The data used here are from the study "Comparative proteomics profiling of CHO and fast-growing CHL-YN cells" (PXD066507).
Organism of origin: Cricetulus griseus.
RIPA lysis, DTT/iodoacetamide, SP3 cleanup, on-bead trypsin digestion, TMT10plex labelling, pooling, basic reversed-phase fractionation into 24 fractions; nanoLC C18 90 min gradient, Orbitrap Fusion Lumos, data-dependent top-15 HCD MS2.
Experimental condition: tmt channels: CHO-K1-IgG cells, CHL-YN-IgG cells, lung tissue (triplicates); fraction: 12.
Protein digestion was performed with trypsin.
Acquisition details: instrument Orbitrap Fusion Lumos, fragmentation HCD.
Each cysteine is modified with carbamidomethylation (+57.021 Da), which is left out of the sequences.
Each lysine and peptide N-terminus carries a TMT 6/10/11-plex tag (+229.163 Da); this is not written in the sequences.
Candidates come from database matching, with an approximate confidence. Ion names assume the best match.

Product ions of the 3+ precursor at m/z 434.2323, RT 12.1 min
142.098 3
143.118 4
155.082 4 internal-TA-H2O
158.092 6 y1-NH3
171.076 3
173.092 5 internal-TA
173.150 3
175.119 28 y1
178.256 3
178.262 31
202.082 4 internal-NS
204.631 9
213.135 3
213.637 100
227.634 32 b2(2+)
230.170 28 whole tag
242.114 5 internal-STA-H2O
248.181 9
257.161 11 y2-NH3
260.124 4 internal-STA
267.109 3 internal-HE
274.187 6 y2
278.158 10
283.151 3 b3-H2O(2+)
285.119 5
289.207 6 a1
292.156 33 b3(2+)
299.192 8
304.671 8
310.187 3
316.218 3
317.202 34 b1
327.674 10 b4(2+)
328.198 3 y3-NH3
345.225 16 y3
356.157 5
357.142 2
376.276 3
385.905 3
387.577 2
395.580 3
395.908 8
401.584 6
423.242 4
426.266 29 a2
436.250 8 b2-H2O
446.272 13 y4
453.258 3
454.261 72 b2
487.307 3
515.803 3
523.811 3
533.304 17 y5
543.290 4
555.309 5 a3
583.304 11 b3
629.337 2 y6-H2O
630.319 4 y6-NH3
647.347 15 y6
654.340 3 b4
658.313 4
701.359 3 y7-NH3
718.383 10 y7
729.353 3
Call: SHEANSTAVR
P(correct): 99%
Mods: only the fixed ones
Precursor mass error: +1.3 ppm
Share of listed intensity explained: 62%
Bond coverage: 9 of 9
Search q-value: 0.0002
Neutral mass: 1299.675 Da